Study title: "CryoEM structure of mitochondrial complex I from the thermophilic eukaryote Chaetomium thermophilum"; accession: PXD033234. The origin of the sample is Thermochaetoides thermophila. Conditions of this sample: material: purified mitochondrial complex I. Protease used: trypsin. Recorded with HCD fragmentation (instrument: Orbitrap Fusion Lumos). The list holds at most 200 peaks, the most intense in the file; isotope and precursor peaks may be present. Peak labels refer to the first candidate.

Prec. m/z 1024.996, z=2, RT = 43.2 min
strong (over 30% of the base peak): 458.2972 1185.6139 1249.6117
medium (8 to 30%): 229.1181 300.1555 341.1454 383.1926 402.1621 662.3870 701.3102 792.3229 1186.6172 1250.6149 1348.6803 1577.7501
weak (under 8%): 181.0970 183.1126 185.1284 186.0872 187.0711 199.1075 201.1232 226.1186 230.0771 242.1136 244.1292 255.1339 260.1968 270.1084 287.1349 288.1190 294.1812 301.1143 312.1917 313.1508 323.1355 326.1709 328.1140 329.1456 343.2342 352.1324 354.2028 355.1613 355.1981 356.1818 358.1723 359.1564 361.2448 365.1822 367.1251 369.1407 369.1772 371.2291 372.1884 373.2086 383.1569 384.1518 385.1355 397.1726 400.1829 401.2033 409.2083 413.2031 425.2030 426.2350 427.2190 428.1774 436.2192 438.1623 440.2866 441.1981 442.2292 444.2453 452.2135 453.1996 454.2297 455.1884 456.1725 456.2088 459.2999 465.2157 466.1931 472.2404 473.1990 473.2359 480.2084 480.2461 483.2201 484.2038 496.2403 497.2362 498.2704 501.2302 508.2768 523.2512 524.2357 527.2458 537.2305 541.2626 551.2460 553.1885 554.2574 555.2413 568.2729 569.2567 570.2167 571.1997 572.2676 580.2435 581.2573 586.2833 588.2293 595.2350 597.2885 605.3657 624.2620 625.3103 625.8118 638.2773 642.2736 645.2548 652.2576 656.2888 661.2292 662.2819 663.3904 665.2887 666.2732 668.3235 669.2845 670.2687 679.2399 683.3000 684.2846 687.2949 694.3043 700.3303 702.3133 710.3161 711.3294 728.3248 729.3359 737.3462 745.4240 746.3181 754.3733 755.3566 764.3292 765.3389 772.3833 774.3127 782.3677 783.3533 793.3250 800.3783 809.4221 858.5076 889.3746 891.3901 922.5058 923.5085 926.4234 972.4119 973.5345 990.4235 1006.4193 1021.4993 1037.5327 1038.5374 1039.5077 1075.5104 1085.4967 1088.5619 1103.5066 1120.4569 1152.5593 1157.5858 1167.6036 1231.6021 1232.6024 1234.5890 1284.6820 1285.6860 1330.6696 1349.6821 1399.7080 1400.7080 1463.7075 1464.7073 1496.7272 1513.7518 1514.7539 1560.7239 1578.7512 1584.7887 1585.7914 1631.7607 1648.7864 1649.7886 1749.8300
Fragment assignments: 260.1968 [y2 +IK], 361.2448 [y3 +T], 458.2972 [y4 +P], 605.3657 [y5 +F], 662.3870 [y6 +G], 809.4221 [y7 +M[Oxidation]], 922.5058 [y8 +I], 1037.5327 [y9 +D], 1152.5593 [y10 +D], 1249.6117 [y11 +P], 625.3103 [y11^2+], 1348.6803 [y12 +V], 1463.7075 [y13 +D], 1577.7501 [y14 +N], 1648.7864 [y15 +A], 1749.8300 [y16 +T], 229.1181 [b2 +ID], 300.1555 [b3 +A], 401.2033 [b4 +T], 472.2404 [b5 +A], 586.2833 [b6 +N], 701.3102 [b7 +D], 800.3783 [b8 +V], 343.2342 [y3-H2O], 440.2866 [y4-H2O], 745.4240 [y7-CH4SO], 858.5076 [y8-CH4SO], 973.5345 [y9-CH4SO], 1088.5619 [y10-CH4SO], 1185.6139 [y11-CH4SO], 1231.6021 [y11-H2O], 1284.6820 [y12-CH4SO], 1330.6696 [y12-H2O], 1399.7080 [y13-CH4SO], 1513.7518 [y14-CH4SO], 1560.7239 [y14-NH3], 1584.7887 [y15-CH4SO], 1631.7607 [y15-NH3], 383.1926 [b4-H2O], 454.2297 [b5-H2O], 568.2729 [b6-H2O], 569.2567 [b6-NH3], 683.3000 [b7-H2O], 684.2846 [b7-NH3], 782.3677 [b8-H2O], 783.3533 [b8-NH3], 201.1232 [a2], 373.2086 [a4], 444.2453 [a5], 772.3833 [a8], 181.0970 [int. PT-H2O], 186.0872 [int. AN], 187.0711 [int. DA], 199.1075 [int. PT], 226.1186 [int. ATA-H2O], 230.0771 [int. ND], 244.1292 [int. ATA], 270.1084 [int. DAT-H2O], 287.1349 [int. TAN], 288.1190 [int. DAT], 294.1812 [int. PTI-H2O], 301.1143 [int. AND], 312.1917 [int. PTI], 328.1140 [int. PDD], 329.1456 [int. NDV], 352.1324 [int. M[Oxidation]GF], 358.1723 [int. ATAN], 359.1564 [int. DATA], 400.1829 [int. ANDV], 402.1621 [int. TAND], 441.1981 [int. PDDI], 465.2157 [int. IM[Oxidation]GF], 588.2293 [int. PDDIM[Oxidation]], 645.2548 [int. PDDIM[Oxidation]G], 459.2999 [y4 M+1], 625.8118 [y11^2+ M+1], 663.3904 [y6 M+1], 702.3133 [b7 M+1], 923.5085 [y8 M+1], 1038.5374 [y9 M+1], 1186.6172 [y11-CH4SO M+1], 1232.6024 [y11-H2O M+1], 1250.6149 [y11 M+1], 1285.6860 [y12-CH4SO M+1], 1349.6821 [y12 M+1], 1400.7080 [y13-CH4SO M+1], 1464.7073 [y13 M+1], 1514.7539 [y14-CH4SO M+1], 1578.7512 [y14 M+1], 1585.7914 [y15-CH4SO M+1], 1649.7886 [y15 M+1]
Call: IDATANDVPDDIM[Oxidation]GFPTIK (prob. 99%)
Mods: oxidation on M13
Chemical formula: C89H141N21O32S
Precursor neutral mass: 2047.977 Da
Order taken from the database: I1-D2, I18-K19